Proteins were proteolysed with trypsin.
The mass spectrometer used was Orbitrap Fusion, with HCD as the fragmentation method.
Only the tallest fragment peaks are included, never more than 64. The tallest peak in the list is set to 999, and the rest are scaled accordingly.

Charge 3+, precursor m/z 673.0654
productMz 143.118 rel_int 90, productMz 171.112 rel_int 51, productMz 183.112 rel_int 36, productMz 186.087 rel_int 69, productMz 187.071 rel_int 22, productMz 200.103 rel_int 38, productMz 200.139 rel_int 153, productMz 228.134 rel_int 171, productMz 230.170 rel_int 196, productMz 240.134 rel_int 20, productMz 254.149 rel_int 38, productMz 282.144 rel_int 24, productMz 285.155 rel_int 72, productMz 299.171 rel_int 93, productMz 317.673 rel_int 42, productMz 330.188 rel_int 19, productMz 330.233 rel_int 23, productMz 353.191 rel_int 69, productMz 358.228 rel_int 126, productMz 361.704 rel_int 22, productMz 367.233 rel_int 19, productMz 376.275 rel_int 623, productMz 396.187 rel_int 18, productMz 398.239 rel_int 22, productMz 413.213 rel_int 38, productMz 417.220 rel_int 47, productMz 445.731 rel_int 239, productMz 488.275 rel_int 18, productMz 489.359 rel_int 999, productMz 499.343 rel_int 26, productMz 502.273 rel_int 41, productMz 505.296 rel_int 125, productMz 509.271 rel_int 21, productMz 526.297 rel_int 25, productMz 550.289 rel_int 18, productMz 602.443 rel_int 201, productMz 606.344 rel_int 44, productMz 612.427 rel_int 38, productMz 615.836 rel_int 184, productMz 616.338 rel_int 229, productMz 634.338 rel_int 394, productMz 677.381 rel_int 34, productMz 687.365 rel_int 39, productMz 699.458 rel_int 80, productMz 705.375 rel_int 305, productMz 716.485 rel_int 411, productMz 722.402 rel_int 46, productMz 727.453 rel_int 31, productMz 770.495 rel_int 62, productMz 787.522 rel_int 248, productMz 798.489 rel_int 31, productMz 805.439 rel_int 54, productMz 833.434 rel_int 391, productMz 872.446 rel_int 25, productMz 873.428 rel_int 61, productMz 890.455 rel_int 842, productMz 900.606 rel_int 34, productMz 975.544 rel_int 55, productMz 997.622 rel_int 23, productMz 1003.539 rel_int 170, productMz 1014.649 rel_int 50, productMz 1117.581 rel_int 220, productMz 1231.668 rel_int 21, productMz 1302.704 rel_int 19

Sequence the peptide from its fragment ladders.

The precursor sits at m/z 673.0654 with charge 3+, so the neutral mass is 2016.174 Da.

y ions read from the C-terminal end; the starting point is water plus a proton (19.018):
y1 376.275: +357.257 = K(+229.16)
y2 489.359: +113.084 = L/I
y3 602.443: +113.084 = L/I
y4 716.485: +114.042 = N
y5 787.522: +71.037 = A
y6 900.606: +113.084 = L/I
y7 1014.649: +114.043 = N
From: last y ion; to: whole peptide (MH+); difference: 1002.53 = an unread stretch

The b ladder begins at 1.007 (a proton) and is read from the N-terminus:
b1 358.228: +357.221 = Q with the terminal +229.16
b2 505.296: +147.068 = F
b3 634.338: +129.042 = E
b4 705.375: +71.037 = A
b5 833.434: +128.059 = Q
b6 890.455: +57.021 = G
b7 1003.539: +113.084 = L/I
b8 1117.581: +114.042 = N

The matched peptide reads (tmt)-QFEAQGINLANIIK(tmt) and has a calculated mass of 2016.177 Da. The masses do not tell L from I, so that choice is not read from the ladders.

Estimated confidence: confident
Peaks accounted for: {"int GI-CO": 143.118, "int GI": 171.112, "int QG": 186.087, "int AQ": 200.103, "int IN-CO": 200.139, "int IN": 228.134, "intact tag": 230.170, "int GIN": 285.155, "int QGI": 299.171, "a1": 330.233, "b1": 358.228, "y1": 376.275, "int GINL": 398.239, "int QGIN": 413.213, "b2-NH3": 488.275, "y2": 489.359, "b2": 505.296, "y3": 602.443, "a3": 606.344, "b3": 634.338, "a4": 677.381, "b4-H2O": 687.365, "y4-NH3": 699.458, "b4": 705.375, "y4": 716.485, "y5-NH3": 770.495, "y5": 787.522, "a5": 805.439, "b5": 833.434, "b6-H2O": 872.446, "b6-NH3": 873.428, "b6": 890.455, "y6": 900.606, "a7": 975.544, "y7-NH3": 997.622, "b7": 1003.539, "y7": 1014.649, "b8": 1117.581}